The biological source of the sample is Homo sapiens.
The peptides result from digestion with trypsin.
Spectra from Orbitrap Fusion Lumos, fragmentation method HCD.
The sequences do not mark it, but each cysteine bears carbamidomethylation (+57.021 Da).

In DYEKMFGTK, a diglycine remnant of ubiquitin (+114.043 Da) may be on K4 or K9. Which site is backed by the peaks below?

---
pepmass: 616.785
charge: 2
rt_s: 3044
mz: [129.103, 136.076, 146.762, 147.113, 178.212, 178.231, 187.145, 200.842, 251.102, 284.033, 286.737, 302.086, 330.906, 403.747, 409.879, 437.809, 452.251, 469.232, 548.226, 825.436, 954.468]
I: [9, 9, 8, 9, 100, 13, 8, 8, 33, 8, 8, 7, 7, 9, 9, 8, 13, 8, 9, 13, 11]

Ion(s) y1 at 147.113 and y4 at 452.251: match for K4, no match for K9. The modification lies on K4, hence DYEK(+114.04)MFGTK.

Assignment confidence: almost certain, 99%
Peak identities: y1-H2O (129.103) | immonium Y (136.076) | y1 (147.113) | a2 (251.102) | y4 (452.251) | y7-NH3(2+) (469.232) | y6 (825.436) | y7 (954.468)